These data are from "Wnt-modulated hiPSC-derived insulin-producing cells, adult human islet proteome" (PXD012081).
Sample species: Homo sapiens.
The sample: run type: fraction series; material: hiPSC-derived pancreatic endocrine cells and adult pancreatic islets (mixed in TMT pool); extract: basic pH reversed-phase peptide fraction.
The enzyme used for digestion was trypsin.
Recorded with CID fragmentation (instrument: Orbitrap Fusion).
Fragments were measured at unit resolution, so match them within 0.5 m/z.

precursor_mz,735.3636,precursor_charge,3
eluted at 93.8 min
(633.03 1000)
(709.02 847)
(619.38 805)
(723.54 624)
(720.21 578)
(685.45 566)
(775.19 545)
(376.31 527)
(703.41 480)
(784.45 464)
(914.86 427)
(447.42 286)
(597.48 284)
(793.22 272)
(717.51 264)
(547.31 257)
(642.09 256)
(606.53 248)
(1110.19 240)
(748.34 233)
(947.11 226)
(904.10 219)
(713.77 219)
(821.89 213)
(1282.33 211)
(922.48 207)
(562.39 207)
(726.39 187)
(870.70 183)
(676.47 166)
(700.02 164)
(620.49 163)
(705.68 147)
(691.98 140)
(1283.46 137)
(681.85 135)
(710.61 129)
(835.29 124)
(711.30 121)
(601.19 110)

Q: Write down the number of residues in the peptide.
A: Residue count: 16.

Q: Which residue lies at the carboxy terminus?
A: Lysine, written K.

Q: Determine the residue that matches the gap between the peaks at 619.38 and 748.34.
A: The gap comes to 128.96. The residue that fits is glutamate (E), residue mass 129.04.

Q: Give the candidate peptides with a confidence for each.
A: (tmt)-WTTEDTFTASSEGDAK(tmt)
Confidence: 99%
Not ruled out: none

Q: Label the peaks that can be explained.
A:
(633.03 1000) b_9-H2O^2
(709.02 847) unknown
(619.38 805) y_4
(723.54 624) unknown
(720.21 578) unknown
(685.45 566) b_10^2
(775.19 545) unknown
(376.31 527) y_1
(703.41 480) unknown
(784.45 464) b_12-H2O^2
(914.86 427) b_15^2
(447.42 286) y_2
(597.48 284) b_8-H2O^2
(793.22 272) b_12^2
(717.51 264) unknown
(547.31 257) unknown
(642.09 256) b_9^2
(606.53 248) b_8^2
(1110.19 240) unknown
(748.34 233) y_5
(947.11 226) unknown
(904.10 219) unknown
(713.77 219) unknown
(821.89 213) b_13^2
(1282.33 211) unknown
(922.48 207) y_7
(562.39 207) y_3
(726.39 187) unknown
(870.70 183) unknown
(676.47 166) b_10-H2O^2
(700.02 164) unknown
(620.49 163) y_4 M+1
(705.68 147) unknown
(691.98 140) unknown
(1283.46 137) unknown
(681.85 135) unknown
(710.61 129) unknown
(835.29 124) y_6
(711.30 121) unknown
(601.19 110) unknown

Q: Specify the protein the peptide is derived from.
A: Protein mab-21-like 4 (MAB21L4, Q08AI8), residues 123 to 138.

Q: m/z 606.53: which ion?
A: m/z 606.53 is due to b_8^2, that is, the first 8 residues (WTTEDTFT), charge 2+.

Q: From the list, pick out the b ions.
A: b8, b9, b10, b12, b13 and b15.